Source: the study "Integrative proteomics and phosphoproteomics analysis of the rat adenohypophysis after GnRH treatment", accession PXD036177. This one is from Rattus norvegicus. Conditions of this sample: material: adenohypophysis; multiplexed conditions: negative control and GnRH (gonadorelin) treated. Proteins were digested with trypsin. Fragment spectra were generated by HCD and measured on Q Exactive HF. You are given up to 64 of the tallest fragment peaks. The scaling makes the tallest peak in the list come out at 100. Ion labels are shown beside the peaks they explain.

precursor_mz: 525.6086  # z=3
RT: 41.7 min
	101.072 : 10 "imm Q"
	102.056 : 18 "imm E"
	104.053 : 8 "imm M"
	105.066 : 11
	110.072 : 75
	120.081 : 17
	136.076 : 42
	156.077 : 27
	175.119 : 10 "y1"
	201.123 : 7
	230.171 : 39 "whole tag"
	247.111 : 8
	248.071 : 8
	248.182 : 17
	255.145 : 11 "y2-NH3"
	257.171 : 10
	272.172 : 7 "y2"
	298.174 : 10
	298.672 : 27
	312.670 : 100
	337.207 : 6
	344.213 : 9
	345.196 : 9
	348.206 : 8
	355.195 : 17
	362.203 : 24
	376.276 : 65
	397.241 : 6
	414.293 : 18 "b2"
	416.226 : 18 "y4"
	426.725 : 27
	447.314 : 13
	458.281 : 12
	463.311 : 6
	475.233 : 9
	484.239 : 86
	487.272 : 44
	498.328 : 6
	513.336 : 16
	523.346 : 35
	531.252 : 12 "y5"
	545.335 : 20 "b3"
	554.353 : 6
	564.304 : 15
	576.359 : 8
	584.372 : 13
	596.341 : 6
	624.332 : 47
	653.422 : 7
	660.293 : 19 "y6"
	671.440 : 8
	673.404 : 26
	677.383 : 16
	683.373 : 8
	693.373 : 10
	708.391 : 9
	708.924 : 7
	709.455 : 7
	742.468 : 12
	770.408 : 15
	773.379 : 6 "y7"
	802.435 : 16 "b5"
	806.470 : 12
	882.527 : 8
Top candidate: (+229.16)-ALMQELEDGSPR
Confidence: high
Not ruled out: n/a
Mods: a TMT 6/10/11-plex tag on the N-terminus
Mass error: +4.2 ppm
Matched intensity: 17%
Cleavages seen: 8 of 11
Taxon: Rattus norvegicus
Observed mass: 1573.804 Da
Order taken from the database: A1-L2, Q4-E5, G9-S10